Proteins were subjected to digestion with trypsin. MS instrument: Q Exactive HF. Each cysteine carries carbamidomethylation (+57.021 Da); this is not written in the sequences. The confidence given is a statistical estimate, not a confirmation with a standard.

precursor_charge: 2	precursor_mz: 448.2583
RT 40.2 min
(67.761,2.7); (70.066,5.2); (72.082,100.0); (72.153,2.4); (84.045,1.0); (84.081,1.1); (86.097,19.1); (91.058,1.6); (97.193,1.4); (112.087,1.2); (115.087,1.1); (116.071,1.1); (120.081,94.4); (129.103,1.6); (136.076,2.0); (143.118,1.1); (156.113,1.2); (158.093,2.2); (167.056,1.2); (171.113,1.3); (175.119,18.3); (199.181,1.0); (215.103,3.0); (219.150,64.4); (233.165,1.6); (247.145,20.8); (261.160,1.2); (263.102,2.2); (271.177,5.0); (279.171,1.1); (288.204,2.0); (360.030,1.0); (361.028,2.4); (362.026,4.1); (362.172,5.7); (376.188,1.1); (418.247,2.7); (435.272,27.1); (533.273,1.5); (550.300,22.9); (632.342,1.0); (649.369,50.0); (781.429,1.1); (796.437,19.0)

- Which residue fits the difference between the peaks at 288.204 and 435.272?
  The interval measures 147.068 and matches phenylalanine (F), residue mass 147.068.

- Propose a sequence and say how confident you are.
    VFVDFLR | very strong

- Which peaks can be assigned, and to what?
  y1 at 175.119 | y2 at 288.204 | y3 at 435.272 | y4 at 550.300 | y5 at 649.369 | y6 at 796.437 | b2 at 247.145 | y1-NH3 at 158.093 | y2-NH3 at 271.177 | y3-NH3 at 418.247 | y4-NH3 at 533.273 | y5-NH3 at 632.342 | a2 at 219.150 | VD internal at 215.103 | FL-CO internal at 233.165 | FL internal at 261.160 | DF internal at 263.102 | FVD internal at 362.172 | DFL internal at 376.188 | imm(V) at 72.082 | imm(L/I) at 86.097 | imm(R-NH3) at 112.087 | imm(F) at 120.081

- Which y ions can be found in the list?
  y1, y2, y3, y4, y5 and y6.